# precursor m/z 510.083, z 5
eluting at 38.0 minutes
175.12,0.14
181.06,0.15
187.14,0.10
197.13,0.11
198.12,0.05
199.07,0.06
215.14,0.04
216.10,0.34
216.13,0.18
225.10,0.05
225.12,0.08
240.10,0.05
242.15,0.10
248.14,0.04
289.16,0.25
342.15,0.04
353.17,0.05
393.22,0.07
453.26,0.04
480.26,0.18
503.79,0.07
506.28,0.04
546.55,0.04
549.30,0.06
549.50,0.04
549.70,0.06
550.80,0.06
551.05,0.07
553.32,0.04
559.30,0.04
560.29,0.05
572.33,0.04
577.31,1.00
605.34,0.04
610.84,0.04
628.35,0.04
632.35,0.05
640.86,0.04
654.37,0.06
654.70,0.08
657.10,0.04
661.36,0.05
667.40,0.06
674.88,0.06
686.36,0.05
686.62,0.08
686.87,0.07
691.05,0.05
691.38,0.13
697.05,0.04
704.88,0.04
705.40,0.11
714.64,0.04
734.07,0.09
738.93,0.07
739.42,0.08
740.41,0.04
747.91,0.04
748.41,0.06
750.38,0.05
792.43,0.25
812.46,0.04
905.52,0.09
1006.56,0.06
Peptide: SQLQQFSHIKKDVTLSKPSFAR picked at isotope +1 (90%)
Formula: C114H185N33O33 | Calculated mass: 2544.3813 Da | Bond coverage: 16 of 21 | Source protein: Zinc finger CCCH domain-containing protein 4 (ZC3H4, Q9UPT8) | Species: Homo sapiens | Measured neutral mass: 2545.379 Da (M+1 peak) | Order taken from the database: S1-Q2, L3-Q4, S7-I9, F20-A21
Peak labels: 175.12 is y1+; 187.14 is internal TL-CO; 197.13 is internal TL-H2O; 198.12 is internal SK-H2O; 199.07 is b2-NH3+; 215.14 is internal TL; 216.10 is b2+; 216.13 is internal SK; 225.10 is internal SH; 242.15 is internal QL; 289.16 is y5++; 393.22 is y3+; 453.26 is y8++; 480.26 is y4+; 503.79 is y9++; 506.28 is precursor-H2O^5; 553.32 is y10++; 559.30 is y5-H2O+; 560.29 is y5-NH3+; 577.31 is y5+; 605.34 is y16+++; 610.84 is y11++; 654.37 is y17+++; 654.70 is y17+++ 13C; 674.88 is y12++; 697.05 is y18+++; 705.40 is y6+; 738.93 is y13++; 792.43 is y7+; 905.52 is y8+; 1006.56 is y9+

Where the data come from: Sample species: Homo sapiens. Recorded for this sample: clinical group: rheumatoid arthritis; material: CD14+ monocytes; method: LC-MS/MS Q Exactive. Proteins were cut into peptides with trypsin. Which fragmentation method? HCD.